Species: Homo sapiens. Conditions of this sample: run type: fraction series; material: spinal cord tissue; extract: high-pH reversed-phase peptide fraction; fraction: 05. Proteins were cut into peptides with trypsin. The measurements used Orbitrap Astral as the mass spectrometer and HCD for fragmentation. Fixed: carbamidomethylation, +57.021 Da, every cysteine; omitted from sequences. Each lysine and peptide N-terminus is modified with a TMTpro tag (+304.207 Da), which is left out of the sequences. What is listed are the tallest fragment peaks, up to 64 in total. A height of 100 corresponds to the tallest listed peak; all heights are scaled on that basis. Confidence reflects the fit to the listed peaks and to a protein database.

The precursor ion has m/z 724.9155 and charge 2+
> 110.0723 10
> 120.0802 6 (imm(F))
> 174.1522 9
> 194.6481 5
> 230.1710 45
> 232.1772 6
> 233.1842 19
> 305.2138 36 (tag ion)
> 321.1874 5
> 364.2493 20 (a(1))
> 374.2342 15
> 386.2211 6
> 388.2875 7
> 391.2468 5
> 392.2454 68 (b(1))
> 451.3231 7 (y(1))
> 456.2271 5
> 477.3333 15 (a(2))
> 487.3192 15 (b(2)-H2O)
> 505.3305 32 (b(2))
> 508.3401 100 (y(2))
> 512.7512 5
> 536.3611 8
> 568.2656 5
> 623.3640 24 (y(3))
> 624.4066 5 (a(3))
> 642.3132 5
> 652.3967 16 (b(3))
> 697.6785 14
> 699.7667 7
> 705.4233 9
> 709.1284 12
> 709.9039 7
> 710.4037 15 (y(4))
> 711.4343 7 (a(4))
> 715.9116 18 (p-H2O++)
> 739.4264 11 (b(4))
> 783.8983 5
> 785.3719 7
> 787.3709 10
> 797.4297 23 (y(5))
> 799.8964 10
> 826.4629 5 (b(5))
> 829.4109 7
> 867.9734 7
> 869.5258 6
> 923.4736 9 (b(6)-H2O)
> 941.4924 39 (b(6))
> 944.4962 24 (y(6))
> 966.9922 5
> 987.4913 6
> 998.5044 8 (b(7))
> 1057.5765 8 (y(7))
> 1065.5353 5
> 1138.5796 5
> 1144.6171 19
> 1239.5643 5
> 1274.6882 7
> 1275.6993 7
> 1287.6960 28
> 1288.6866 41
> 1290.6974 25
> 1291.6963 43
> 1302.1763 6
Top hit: SIFSSDGK
Confidence: firm
Modified residues: only the fixed ones; Error: -0.2 ppm; Share of listed intensity explained: 53%; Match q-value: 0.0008; Species: Homo sapiens; Neutral mass: 1447.816 Da; Termini: one end was not made by the enzyme